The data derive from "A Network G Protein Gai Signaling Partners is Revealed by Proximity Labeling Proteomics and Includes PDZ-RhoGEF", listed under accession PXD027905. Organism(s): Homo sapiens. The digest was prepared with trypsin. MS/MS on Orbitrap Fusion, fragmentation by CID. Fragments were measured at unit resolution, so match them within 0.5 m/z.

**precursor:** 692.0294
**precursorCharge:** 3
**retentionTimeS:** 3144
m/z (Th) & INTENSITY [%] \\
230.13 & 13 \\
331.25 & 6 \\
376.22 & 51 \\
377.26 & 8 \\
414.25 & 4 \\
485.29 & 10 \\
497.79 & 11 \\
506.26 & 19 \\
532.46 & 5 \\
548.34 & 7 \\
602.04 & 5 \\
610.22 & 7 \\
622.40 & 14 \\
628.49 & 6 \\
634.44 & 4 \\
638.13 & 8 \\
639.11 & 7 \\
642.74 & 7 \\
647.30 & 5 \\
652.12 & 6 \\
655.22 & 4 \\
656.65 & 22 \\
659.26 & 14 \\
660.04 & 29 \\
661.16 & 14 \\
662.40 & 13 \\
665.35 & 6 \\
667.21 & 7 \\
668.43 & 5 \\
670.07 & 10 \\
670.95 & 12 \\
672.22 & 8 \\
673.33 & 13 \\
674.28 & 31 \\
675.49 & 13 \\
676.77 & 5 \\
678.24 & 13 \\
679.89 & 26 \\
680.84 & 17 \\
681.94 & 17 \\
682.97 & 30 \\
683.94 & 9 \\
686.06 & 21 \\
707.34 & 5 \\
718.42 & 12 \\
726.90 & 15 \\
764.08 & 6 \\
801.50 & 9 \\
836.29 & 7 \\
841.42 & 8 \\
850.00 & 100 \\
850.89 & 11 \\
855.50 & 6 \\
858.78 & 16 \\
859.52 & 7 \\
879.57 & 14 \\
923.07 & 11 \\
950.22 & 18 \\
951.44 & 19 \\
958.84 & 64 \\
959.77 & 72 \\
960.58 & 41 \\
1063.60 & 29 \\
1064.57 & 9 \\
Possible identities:
- (+229.16)-SSGSLGHRPSQEMDK(+229.16) (0.99)
Modified residues: a TMT 6/10/11-plex tag on the N-terminus and a TMT 6/10/11-plex tag on K15
Molecular formula: C80[13C]8H146N24[15N]2O29S
Theoretical neutral mass: 2073.0679 Da
Precursor mass error: -0.7 ppm
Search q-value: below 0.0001
Protein: Centrosomal protein of 170 kDa (CEP170, Q5SW79)
Residues: 463-477
Protein's organism: Homo sapiens
Order taken from the database: S1-S2, G3-S4, P9-E12, M13-D14
Fragment matches: b14^2 (850.00), y1 or a2 (376.22), y7 (1063.60), b8^2 (506.26), b12^2 (726.90), y5 or y14^2 (879.57), y3 (622.40), b6 (718.42), y9-H2O^2 (670.07), b12^3 (485.29), y7 M+1 (1064.57), y13^2 (836.29), b4 (548.34), y8^2 (610.22), y11^2 (764.08), b7 (855.50), y7^2 (532.46), y10^2 (707.34)